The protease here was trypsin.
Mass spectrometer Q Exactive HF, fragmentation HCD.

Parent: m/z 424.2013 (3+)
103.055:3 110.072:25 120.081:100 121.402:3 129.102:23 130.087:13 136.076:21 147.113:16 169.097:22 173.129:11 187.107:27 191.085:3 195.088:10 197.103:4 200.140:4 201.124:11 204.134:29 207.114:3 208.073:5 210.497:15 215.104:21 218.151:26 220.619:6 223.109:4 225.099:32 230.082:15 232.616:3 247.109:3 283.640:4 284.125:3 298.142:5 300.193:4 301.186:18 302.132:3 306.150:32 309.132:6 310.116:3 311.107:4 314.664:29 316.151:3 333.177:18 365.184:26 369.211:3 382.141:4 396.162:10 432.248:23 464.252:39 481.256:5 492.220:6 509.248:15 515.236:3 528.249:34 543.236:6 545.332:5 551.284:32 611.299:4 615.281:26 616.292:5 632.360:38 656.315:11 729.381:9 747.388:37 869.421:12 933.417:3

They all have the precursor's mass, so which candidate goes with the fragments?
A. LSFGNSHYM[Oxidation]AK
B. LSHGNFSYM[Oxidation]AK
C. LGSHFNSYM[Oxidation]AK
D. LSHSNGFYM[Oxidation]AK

Candidate B: LSHGNFSYM[Oxidation]AK. b and y ions with a match: 5 for A, 9 for B, 6 for C and 6 for D.

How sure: almost certain, 99%
Labelled peaks: immonium F = 120.08 | y4-CH4SO = 464.25 | y4 = 528.25 | y5-CH4SO = 551.28 | y5 = 615.28 | y3 = 365.18 | y2 = 218.15 | immonium H = 110.07 | y1-H2O = 129.10 | immonium Y = 136.08 | y3-CH4SO = 301.19 | y1 = 147.11 | b5 = 509.25 | y1-NH3 = 130.09 | y8-CH4SO = 869.42 | a2 = 173.13 | b6 = 656.32 | b2 = 201.12 | int SHGN = 396.16 | b5-NH3 = 492.22 | int HGN = 309.13 | a5 = 481.26 | int YM[Oxidation]A = 382.14 | y2-H2O = 200.14 | y8 = 933.42